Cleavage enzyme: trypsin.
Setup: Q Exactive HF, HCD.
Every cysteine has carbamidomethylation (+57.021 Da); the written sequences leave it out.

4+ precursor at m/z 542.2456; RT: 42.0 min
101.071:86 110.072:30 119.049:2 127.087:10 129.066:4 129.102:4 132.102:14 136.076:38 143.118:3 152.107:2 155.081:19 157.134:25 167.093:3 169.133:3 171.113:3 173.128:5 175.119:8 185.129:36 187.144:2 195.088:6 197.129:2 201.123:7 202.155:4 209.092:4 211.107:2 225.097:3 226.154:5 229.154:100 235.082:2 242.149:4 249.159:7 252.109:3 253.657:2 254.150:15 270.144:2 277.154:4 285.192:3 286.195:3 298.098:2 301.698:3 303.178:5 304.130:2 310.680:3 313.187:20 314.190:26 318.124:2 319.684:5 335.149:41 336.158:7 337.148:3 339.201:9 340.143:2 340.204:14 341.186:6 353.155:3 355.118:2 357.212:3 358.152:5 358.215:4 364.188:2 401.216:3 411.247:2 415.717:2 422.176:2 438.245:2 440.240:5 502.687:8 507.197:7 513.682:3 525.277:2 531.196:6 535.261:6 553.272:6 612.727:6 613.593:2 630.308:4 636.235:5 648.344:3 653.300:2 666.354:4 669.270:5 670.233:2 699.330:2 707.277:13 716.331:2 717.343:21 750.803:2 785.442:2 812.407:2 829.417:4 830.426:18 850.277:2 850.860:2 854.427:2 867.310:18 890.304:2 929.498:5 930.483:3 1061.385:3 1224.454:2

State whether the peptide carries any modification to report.
No reportable modification.

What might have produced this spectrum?
1. LTNHSLYLYGHCAEGDCR [99%]

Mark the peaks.
m/z 110.072: immonium H
m/z 136.076: immonium Y
m/z 175.119: y1
m/z 187.144: a2
m/z 197.129: b2-H2O
m/z 318.124: y2-NH3
m/z 335.149: y2
m/z 353.155: internal-TNH
m/z 355.118: internal-GHC
m/z 358.152: internal-YGH
m/z 364.188: internal-SLY
m/z 502.687: y8 2+
m/z 507.197: y4
m/z 525.277: a5
m/z 531.196: y9 2+
m/z 535.261: b5-H2O
m/z 553.272: b5
m/z 612.727: y10 2+
m/z 636.235: y5
m/z 648.344: b6-H2O
m/z 666.354: b6
m/z 669.270: y11 2+
m/z 707.277: y6
m/z 750.803: y12 2+
m/z 829.417: b7
m/z 850.277: y7-NH3
m/z 850.860: y14 2+
m/z 867.310: y7
m/z 1061.385: y9
m/z 1224.454: y10

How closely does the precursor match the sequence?
m/z calculated: 542.2427. Resulting error: +5.3 ppm.

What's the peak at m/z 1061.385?
The m/z 1061.385 peak is y9, meaning the last 9 residues (GHCAEGDCR), charge 1+.

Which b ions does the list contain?
b5, b6 and b7.